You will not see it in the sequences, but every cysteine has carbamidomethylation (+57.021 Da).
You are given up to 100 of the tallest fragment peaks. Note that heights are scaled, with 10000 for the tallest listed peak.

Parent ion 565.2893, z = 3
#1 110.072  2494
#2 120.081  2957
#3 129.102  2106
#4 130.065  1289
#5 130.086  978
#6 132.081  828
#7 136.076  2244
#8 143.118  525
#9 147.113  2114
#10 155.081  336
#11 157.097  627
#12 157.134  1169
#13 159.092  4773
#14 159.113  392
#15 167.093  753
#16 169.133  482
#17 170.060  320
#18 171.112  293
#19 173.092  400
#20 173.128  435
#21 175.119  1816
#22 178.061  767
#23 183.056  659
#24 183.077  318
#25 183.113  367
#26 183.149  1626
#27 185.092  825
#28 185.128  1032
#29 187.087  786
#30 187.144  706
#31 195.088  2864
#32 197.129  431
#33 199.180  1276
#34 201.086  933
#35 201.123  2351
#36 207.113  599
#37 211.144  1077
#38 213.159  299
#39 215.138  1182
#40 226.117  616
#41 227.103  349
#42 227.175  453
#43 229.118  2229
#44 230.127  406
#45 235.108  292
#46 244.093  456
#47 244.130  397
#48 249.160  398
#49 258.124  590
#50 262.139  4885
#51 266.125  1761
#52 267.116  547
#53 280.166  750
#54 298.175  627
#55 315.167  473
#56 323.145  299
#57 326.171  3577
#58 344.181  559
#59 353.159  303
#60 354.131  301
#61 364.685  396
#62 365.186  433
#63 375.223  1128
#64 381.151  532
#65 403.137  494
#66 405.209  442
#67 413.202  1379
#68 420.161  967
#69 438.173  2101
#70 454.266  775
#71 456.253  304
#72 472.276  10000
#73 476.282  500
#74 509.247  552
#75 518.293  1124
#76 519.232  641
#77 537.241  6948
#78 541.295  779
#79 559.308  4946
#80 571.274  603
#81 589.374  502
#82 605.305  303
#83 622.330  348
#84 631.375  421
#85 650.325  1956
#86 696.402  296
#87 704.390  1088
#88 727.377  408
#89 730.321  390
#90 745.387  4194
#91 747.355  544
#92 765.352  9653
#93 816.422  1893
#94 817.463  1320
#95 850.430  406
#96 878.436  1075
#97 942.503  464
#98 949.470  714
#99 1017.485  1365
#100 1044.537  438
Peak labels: 472.276 -> y(4) | 765.352 -> b(8) | 537.241 -> b(6) | 559.308 -> y(5) | 262.139 -> y(2) | 159.092 -> imm W | 745.387 -> y(6) | 326.171 -> int(PLD) | 195.088 -> b(2) | 110.072 -> imm H | 201.123 -> int(LD-CO) | 229.118 -> int(LD) | 147.113 -> y(1) | 129.102 -> y(1)-H2O | 438.173 -> b(5) | 650.325 -> b(7) | 816.422 -> y(7) | 266.125 -> b(3) | 183.149 -> int(PL-CO) | 413.202 -> int(SPLD) | 157.134 -> int(LA-CO) | 375.223 -> y(3) | 211.144 -> int(PL) | 878.436 -> b(9) | 185.128 -> int(LA) | 130.086 -> y(1)-NH3 | 420.161 -> b(5)-H2O | 185.092 -> int(SP) | 541.295 -> y(5)-H2O | 454.266 -> y(4)-H2O | 167.093 -> a(2) | 280.166 -> int(SPL-H2O) | 949.470 -> b(10) | 519.232 -> b(6)-H2O | 157.097 -> int(SP-CO) | 298.175 -> int(SPL) | 258.124 -> int(AW) | 509.247 -> a(6) | 381.151 -> int(HAGD) | 244.093 -> int(AGD) | 1044.537 -> y(9) | 727.377 -> y(6)-H2O | 230.127 -> int(AW-CO) | 244.130 -> y(2)-H2O | 364.685 -> y(6)-NH3^2 | 622.330 -> a(7) | 456.253 -> y(8)-H2O^2 | 213.159 -> int(VL) | 323.145 -> b(4)
Interpretation: GHAGDVLDLAWSPLDK, 0.99
Mass error: -0.6 ppm
Share of listed intensity explained: 73%
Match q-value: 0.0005
Residues the ladder does not order: G1-H2

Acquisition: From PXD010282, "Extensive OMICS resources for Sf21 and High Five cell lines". Organisms in this study: Spodoptera frugiperda and Trichoplusia ni. Experimental condition: strain: Sf21; material: cells; extract: tryptic peptides, high pH reversed-phase prefractionated; method: MaxQuant Andromeda peak list, HCD FTMS. The digesting enzyme was trypsin. Charge deconvolution was applied to those fragments whose charge was readable.